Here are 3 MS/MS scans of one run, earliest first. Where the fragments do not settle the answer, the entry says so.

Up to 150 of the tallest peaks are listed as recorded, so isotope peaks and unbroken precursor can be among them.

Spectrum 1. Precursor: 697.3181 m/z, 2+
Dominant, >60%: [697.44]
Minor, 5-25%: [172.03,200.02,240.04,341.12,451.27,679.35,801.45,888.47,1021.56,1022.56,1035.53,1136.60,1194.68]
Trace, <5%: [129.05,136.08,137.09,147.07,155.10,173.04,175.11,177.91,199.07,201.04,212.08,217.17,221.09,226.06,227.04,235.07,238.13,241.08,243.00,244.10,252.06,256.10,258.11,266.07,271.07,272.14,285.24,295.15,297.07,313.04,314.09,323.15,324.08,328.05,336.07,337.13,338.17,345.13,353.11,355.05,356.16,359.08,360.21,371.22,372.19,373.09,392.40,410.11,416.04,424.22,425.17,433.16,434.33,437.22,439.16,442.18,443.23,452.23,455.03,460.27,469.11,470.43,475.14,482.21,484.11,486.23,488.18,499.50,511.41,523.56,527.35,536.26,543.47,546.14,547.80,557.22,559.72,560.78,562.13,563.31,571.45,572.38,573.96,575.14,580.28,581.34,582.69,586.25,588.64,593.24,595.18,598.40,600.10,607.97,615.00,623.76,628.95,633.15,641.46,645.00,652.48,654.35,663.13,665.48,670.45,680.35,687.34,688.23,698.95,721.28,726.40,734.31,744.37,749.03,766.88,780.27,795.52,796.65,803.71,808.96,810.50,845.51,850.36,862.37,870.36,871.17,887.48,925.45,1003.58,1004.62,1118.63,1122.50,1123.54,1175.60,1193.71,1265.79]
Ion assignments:
137.09 y1-H2O
155.10 y1
256.10 y2
258.11 b2
341.12 b3-H2O
359.08 b3
371.22 y3
488.18 b4-H2O
586.25 y5
593.24 b5
679.35 a7
687.34 y6
688.23 precursor-H2O^2
726.40 y7-H2O
744.37 y7
801.45 y8
888.47 y9
1035.53 y10
1118.63 y11-H2O
1136.60 y11
Call: EQTFSGGTSQDTK[+8.0142] - high, 99%

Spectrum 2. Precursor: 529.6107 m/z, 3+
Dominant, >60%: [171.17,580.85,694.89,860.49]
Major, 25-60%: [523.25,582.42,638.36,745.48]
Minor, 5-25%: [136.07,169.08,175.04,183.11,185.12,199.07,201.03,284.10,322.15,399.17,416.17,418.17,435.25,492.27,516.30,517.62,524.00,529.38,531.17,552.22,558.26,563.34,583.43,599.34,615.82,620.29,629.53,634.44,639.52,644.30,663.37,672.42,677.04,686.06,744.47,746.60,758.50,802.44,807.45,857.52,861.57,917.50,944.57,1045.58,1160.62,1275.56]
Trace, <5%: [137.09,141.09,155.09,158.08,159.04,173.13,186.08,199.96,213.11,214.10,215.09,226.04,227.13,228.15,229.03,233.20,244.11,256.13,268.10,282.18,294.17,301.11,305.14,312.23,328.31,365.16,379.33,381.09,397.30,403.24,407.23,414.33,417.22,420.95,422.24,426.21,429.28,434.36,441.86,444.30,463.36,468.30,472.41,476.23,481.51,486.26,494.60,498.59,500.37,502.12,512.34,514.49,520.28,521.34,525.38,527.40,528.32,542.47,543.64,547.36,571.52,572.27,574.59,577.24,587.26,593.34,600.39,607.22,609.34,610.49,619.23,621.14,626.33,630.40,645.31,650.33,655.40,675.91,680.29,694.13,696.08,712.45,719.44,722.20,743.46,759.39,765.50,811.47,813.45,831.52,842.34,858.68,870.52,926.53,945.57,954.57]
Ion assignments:
136.07 imm Y
171.17 a2
175.04 y1
199.07 b2
312.23 b3
322.15 y2
435.25 y3
523.25 y7^2
580.85 y8^2
582.42 y4
583.43 y4 M+1
629.53 y9-H2O^2
638.36 y9^2
686.06 y10-H2O^2
694.89 y10^2
744.47 y11^2
745.48 y5
746.60 y5 M+1
860.49 y6
861.57 y6 M+1
1045.58 y7
1160.62 y8
1275.56 y9
Call: VVLDDK[+57.0215]DYFLFR - low, 55%; VVLDDKD[+57.0215]YFLFR - very low, 15%
These differ only in where the modification sits.

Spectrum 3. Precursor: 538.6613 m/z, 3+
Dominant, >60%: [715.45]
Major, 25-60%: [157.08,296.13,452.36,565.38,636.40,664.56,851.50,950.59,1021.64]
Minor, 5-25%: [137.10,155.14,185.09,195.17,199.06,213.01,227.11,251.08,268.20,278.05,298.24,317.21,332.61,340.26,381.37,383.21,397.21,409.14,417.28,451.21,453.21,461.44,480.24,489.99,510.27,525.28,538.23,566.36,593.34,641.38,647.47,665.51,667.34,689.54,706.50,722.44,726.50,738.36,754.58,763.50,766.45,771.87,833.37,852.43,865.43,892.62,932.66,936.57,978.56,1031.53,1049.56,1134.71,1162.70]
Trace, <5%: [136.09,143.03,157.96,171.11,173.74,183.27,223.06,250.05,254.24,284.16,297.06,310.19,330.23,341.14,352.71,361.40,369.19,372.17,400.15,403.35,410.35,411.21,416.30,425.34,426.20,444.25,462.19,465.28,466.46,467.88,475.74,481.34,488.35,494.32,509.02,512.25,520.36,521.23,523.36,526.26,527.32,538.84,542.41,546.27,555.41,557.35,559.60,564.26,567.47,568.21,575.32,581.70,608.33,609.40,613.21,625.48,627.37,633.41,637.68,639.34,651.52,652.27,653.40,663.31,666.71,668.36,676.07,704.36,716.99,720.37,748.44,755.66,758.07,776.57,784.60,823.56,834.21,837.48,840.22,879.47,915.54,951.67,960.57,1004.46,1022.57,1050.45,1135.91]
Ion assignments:
137.10 y1-H2O
155.14 y1
157.08 a2
185.09 b2
268.20 y2
381.37 y3
417.28 b8-H2O^2
452.36 y4
453.21 y4 M+1
480.24 b5
481.34 b5 M+1
525.28 b10^2
565.38 y5
566.36 y5 M+1
593.34 b6
636.40 y11^2
664.56 y6
665.51 y6 M+1
706.50 y13-H2O^2
715.45 y13^2
722.44 b7
771.87 y14^2
851.50 b8
852.43 b8 M+1
892.62 y8
950.59 b9
951.67 b9 M+1
1021.64 y9
1022.57 y9 M+1
1049.56 b10
1050.45 b10 M+1
1134.71 y10
1162.70 b11
Call: ALTGHLEEVVLALLK[+8.0142] - high, 99%

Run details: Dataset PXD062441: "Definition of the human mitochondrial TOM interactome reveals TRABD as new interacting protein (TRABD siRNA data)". The sample analysed here came from Homo sapiens. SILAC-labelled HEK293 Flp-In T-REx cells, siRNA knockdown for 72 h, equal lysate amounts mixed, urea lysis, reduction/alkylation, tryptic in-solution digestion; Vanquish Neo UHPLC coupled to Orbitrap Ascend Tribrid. Sample details: strain: HEK293 Flp-In T-REx; material: whole cell lysate; medium: SILAC DMEM high glucose with 10% dialyzed FBS; time: 72 h after siRNA transfection; silac mix: TRABD siRNA versus non-targeting siRNA. Enzyme used for proteolysis: trypsin. Fragmentation: HCD; instrument: Orbitrap Ascend. MS2 resolution: low (0.5 m/z tolerance).